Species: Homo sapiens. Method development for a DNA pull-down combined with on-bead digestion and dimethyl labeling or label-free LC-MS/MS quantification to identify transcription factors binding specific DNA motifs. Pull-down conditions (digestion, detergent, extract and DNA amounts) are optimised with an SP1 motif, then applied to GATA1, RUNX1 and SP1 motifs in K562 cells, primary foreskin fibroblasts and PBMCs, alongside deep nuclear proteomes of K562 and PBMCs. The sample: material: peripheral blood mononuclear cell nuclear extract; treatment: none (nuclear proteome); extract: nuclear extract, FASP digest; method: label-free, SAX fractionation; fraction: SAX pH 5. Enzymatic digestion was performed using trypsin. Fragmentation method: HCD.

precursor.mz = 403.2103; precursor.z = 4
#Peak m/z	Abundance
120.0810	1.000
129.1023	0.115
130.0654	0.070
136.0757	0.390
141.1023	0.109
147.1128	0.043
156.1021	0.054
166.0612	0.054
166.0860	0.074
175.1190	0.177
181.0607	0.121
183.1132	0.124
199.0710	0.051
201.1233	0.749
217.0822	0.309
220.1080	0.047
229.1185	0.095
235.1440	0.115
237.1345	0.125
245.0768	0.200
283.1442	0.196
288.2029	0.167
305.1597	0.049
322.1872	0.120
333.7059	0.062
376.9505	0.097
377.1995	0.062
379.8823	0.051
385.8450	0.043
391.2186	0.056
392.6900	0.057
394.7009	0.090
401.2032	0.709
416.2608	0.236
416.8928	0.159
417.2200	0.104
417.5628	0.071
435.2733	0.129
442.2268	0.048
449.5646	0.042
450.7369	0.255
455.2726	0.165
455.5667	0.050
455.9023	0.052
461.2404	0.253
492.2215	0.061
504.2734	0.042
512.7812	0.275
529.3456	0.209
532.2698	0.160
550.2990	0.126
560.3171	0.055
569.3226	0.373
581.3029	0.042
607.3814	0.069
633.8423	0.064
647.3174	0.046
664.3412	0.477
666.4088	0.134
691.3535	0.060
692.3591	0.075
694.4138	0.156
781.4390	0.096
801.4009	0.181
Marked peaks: 175.12 (y1 +R), 288.20 (y2 +L), 416.26 (y3 +Q), 529.35 (y4 +L), 666.41 (y5 +H), 333.71 (y5++), 781.44 (y6 +D), 391.22 (y6++), 455.27 (y7++ +K), 512.78 (y8++ +D), 569.32 (y9++ +L), 379.88 (y9+++), 633.84 (y10++ +E), 691.35 (y11++ +D), 461.24 (y11+++), 229.12 (b2 +DL), 504.27 (y8-NH3++), 560.32 (y9-H2O++), 201.12 (a2)
Top candidate: DLDELDKDHLQLR (confidence 0.99)
Calculated monoisotopic mass: 1608.8107 Da; Precursor mass error: +0.8 ppm; Bonds covered: 11 of 12; Source protein: Nesprin-2 (SYNE2, Q8WXH0); Location: 355-367